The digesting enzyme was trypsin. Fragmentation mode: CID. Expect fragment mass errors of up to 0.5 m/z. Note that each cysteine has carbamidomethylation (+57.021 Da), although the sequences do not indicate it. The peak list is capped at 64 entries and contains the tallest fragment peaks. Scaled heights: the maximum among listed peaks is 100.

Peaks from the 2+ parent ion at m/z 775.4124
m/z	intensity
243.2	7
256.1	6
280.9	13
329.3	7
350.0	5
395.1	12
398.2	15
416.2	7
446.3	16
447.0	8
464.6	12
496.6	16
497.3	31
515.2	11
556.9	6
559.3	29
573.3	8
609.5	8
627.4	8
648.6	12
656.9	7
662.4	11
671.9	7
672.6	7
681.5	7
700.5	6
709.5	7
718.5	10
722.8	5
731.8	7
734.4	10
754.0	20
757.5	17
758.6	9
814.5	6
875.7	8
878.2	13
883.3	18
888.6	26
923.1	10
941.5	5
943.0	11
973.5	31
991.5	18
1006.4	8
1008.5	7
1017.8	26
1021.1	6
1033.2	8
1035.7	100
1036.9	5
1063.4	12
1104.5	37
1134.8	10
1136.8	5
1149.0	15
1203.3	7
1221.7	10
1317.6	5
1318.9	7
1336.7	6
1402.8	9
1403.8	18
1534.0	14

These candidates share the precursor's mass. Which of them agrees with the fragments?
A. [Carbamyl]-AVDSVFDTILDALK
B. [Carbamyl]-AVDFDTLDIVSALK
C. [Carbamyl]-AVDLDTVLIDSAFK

The answer is A, [Carbamyl]-AVDSVFDTILDALK.

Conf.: 90%
Peak annotations:
  243.2 y2-NH3
  329.3 b3
  398.2 b4-H2O
  416.2 b4
  446.3 y4
  497.3 b5-H2O
  515.2 b5
  559.3 y5
  662.4 b6
  672.6 y6
  709.5 y13-H2O^2+
  718.5 y13^2+
  878.2 b8
  888.6 y8
  973.5 b9-H2O
  991.5 b9
  1035.7 y9
  1036.9 y9 iso1
  1104.5 b10
  1134.8 y10
  1221.7 y11
  1318.9 y12-H2O
  1336.7 y12
  1403.8 b13